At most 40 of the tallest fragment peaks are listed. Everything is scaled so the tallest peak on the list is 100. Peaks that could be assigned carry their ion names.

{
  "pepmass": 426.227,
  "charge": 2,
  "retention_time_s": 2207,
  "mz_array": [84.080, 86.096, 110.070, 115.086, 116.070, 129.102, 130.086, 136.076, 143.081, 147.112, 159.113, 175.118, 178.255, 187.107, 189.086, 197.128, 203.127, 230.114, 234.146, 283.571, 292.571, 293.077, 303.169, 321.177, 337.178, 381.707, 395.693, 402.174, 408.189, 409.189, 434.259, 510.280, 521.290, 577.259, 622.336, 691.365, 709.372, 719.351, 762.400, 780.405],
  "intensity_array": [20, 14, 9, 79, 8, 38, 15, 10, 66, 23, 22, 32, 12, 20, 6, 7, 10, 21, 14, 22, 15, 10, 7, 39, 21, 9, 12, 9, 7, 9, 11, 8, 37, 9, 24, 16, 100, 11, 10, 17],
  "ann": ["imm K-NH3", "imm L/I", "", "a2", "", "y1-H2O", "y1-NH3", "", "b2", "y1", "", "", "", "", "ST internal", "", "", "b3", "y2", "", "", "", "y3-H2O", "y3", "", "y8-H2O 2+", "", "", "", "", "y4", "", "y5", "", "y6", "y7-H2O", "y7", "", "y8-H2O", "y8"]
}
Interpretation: AASTSLSSK
Conf.: 99%
Alternative assignments: none
Mods: none | Molecular formula: C34H62N10O15 | Calculated monoisotopic mass: 850.4396 Da | Explained intensity: 68% | Cleavages seen: 8 of 8 | Observed mass: 850.439 Da | Residues the ladder does not order: none

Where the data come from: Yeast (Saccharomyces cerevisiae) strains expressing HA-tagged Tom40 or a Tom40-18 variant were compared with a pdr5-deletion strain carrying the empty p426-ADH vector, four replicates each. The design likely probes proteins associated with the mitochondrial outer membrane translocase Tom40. The sample: organism: Saccharomyces cerevisiae. The enzyme used for digestion was trypsin. Fragmentation method: HCD.